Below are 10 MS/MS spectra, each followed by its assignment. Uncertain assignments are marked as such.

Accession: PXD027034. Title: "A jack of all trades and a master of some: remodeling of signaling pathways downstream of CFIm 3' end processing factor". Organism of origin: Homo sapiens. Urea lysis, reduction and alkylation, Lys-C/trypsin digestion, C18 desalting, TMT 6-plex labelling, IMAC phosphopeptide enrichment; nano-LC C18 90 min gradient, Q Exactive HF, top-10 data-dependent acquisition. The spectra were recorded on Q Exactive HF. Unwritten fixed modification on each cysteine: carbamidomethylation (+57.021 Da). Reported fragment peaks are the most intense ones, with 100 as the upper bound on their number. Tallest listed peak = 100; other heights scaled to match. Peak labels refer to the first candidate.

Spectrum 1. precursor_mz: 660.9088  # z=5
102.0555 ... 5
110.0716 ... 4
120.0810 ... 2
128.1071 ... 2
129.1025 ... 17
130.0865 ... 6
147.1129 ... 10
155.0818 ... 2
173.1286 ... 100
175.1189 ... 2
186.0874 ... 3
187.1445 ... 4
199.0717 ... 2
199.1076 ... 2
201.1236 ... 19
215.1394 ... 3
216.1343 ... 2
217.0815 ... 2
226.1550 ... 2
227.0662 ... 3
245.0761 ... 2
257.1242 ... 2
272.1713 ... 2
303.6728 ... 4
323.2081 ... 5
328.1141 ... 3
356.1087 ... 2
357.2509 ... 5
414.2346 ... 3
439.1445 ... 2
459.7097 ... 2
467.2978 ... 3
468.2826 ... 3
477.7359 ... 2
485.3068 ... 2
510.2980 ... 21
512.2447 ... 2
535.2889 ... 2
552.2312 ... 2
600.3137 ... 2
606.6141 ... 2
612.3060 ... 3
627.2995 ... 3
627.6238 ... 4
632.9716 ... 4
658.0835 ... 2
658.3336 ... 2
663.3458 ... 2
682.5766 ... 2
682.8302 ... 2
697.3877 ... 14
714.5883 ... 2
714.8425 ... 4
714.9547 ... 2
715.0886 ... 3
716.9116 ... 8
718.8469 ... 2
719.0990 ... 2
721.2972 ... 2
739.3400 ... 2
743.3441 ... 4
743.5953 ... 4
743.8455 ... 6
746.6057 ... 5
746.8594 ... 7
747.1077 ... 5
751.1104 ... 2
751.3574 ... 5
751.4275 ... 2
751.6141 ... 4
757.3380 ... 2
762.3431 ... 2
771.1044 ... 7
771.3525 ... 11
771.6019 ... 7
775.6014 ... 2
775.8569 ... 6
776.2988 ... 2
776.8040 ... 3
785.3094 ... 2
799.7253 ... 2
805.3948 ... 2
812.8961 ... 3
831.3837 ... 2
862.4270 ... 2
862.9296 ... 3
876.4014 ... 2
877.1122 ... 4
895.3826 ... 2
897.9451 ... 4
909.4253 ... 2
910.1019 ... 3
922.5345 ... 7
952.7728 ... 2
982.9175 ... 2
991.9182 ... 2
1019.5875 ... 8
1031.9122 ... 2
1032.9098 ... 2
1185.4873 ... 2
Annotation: no assignments
Ranked matches: unknown

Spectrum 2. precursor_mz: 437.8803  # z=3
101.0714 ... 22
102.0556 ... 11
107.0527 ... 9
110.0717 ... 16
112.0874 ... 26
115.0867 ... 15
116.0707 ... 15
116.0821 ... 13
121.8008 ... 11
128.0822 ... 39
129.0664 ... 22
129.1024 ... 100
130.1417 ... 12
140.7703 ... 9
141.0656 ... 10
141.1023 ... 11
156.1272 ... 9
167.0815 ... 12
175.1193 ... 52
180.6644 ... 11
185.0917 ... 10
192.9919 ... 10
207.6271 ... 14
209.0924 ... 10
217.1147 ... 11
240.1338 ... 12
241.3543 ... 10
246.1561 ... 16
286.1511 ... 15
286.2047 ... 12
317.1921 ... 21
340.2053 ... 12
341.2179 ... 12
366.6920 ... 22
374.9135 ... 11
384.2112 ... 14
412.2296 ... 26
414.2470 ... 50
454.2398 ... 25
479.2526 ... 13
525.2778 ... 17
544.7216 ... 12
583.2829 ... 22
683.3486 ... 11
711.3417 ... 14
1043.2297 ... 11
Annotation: no assignments
Ranked matches: unassigned

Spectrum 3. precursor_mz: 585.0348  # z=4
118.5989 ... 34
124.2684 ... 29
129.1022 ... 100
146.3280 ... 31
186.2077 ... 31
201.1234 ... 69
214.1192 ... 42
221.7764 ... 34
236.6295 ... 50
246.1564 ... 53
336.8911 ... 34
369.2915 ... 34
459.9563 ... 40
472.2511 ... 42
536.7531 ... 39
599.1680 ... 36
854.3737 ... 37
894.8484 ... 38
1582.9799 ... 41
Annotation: no assignments
Ranked matches: unknown

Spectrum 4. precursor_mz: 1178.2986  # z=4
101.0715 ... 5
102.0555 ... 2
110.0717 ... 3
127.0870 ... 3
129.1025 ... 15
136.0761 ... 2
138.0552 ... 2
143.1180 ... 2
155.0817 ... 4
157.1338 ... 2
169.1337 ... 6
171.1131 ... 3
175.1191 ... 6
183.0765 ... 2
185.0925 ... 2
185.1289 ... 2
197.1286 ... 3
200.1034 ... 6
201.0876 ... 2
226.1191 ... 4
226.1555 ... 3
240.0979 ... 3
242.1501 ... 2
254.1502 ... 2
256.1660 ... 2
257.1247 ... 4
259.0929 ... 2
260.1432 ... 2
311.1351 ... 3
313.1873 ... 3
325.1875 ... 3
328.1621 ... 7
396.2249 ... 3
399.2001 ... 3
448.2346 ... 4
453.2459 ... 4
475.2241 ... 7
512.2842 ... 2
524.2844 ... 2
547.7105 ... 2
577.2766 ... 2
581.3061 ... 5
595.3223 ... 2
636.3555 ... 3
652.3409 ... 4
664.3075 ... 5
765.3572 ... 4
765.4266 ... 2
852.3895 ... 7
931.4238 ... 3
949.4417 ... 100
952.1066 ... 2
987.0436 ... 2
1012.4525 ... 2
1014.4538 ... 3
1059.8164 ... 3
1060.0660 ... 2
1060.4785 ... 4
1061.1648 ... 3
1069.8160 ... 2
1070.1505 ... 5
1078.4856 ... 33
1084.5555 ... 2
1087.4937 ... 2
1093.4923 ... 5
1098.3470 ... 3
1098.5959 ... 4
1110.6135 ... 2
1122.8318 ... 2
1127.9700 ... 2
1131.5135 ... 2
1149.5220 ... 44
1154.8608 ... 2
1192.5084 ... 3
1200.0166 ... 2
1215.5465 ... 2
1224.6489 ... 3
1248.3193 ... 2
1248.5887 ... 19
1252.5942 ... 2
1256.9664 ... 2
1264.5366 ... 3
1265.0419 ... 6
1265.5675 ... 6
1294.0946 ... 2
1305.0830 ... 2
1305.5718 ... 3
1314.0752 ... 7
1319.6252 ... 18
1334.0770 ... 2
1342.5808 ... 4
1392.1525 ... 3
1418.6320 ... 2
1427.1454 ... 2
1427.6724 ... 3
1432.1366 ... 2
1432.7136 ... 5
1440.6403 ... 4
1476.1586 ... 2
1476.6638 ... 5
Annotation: no assignments
Ranked matches: no confident match

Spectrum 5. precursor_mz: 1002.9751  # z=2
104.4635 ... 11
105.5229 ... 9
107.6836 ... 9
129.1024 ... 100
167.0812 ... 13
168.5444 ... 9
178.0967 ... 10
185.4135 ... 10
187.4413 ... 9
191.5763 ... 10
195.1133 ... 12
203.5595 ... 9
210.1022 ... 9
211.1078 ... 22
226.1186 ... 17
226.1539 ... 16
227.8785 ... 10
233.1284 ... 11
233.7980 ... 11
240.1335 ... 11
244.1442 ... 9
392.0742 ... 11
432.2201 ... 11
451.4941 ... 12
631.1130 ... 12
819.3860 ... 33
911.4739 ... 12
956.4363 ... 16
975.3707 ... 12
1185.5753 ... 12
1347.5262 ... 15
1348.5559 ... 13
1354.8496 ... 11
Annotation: no assignments
Ranked matches: no confident match

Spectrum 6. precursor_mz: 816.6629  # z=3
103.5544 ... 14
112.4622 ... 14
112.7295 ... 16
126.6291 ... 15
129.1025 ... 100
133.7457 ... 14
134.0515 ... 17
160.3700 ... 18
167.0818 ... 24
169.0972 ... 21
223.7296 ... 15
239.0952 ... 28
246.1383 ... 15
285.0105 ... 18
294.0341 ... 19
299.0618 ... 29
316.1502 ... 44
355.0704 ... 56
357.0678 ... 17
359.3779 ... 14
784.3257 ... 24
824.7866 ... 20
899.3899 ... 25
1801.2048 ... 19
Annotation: no assignments
Ranked matches: no reliable match

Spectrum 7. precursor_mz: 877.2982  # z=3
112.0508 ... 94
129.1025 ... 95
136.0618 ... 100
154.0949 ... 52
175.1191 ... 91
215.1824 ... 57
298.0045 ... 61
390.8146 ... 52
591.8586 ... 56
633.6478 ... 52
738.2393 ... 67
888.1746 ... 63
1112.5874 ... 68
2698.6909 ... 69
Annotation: no assignments
Ranked matches: no peptide assigned

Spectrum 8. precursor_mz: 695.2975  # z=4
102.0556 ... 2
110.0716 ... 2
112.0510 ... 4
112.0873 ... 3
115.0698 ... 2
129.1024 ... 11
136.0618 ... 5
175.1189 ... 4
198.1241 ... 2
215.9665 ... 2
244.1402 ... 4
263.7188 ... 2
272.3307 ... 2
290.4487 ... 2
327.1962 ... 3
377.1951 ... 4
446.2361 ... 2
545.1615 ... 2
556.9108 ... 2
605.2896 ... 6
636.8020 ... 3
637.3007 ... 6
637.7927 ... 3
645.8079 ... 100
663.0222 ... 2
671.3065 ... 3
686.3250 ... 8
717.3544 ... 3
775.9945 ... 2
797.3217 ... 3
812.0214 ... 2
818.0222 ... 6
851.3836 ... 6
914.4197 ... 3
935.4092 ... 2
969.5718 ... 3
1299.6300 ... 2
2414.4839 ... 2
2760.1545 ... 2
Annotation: no assignments
Ranked matches: no peptide assigned

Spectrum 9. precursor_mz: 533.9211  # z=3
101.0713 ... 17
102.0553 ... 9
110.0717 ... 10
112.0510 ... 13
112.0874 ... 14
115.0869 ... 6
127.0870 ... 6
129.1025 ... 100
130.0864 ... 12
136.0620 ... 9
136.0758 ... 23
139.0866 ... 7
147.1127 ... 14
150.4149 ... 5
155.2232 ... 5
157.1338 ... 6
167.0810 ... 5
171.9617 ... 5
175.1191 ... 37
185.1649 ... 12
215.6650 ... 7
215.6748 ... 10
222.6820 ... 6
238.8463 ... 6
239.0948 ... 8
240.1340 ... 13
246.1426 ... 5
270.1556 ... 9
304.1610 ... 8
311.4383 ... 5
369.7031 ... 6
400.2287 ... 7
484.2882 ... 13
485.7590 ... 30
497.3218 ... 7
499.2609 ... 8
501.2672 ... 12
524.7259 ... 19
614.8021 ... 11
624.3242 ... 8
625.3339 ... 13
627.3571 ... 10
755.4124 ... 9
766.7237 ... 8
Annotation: no assignments
Ranked matches: none found

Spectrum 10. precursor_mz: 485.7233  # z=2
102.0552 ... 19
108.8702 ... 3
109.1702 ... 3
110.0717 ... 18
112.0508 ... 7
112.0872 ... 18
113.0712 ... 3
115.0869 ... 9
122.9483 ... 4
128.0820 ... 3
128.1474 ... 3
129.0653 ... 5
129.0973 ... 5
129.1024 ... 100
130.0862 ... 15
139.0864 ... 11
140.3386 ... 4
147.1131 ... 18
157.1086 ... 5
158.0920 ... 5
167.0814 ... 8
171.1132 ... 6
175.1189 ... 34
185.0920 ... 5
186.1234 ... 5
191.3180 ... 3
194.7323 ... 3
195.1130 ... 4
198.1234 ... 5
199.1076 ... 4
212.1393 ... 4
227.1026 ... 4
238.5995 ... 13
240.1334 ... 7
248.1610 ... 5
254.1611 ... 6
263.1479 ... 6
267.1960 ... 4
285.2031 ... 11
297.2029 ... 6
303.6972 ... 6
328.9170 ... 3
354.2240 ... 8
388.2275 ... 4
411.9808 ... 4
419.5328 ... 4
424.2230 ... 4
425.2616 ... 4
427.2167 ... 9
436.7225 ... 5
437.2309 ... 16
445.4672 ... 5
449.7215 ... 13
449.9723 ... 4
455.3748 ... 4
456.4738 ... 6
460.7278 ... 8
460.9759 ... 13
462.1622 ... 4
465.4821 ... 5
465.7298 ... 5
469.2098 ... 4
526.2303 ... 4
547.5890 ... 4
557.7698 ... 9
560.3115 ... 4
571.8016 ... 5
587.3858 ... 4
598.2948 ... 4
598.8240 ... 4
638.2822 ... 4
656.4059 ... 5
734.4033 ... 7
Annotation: no assignments
Ranked matches: none found